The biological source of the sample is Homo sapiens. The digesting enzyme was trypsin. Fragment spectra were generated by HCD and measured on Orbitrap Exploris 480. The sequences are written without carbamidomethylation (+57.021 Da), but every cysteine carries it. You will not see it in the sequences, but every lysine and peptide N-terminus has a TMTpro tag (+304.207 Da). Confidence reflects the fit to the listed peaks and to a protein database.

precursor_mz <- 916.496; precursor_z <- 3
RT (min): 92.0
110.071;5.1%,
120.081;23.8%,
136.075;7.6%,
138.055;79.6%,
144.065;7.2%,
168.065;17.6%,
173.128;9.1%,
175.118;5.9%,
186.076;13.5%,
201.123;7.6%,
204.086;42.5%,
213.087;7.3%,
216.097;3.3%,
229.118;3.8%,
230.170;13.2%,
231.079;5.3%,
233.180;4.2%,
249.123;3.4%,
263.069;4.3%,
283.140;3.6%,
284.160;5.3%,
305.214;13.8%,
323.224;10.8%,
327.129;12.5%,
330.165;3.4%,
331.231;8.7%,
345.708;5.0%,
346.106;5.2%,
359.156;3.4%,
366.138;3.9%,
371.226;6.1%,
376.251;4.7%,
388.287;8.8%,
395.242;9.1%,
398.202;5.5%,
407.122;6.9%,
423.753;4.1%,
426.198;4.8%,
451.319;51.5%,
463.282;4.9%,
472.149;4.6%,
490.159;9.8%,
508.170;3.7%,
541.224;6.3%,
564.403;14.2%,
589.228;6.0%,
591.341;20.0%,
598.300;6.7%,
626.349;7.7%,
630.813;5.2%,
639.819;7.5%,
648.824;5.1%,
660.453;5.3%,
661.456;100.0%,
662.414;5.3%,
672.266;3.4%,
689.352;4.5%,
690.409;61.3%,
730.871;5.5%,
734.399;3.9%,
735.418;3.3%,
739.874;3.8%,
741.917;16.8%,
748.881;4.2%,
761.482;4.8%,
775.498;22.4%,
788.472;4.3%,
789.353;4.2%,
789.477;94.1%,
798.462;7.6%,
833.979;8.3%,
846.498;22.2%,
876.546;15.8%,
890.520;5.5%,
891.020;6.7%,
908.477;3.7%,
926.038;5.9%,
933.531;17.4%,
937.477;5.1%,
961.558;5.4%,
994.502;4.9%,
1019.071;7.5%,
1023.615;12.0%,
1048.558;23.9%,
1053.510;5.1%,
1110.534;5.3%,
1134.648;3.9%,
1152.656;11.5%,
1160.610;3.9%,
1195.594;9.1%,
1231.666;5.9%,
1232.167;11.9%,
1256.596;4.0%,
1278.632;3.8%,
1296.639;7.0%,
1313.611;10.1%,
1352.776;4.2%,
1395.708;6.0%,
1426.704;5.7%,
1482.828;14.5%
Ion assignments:
451.319,y1
564.403,y2
661.456,y3
331.231,y3^2
775.498,y4
876.546,y5
1023.615,y6
1152.656,y7
1352.776,y9
463.282,b2
591.341,b3
690.409,b4
789.477,b5
846.498,b6
933.531,b7
1048.558,b8
1195.594,b9
1296.639,b10
1395.708,b11
1134.648,y7-H2O
1278.632,b10-H2O
662.414,a4
761.482,a5
173.128,int. TV-CO
201.123,int. TV
216.097,int. TN
229.118,int. VE
249.123,int. FT
263.069,int. DM[+15.9949]
330.165,int. TVE
359.156,int. VGSD
407.122,int. GSDM[+15.9949]
120.081,imm F
305.214,tag ion
Putative peptide: GTQVVGSDM[+15.9949]TVTVEFTNPLK, almost certain, 99%
Share of listed intensity explained: 53% | Cleavages seen: 17 of 19 | Protein: Coagulation factor XIII A chain (F13A1, P00488) | Position in protein: 639-658 | Species: Homo sapiens | Residues whose order the peaks leave open: G1-T2, T12-V13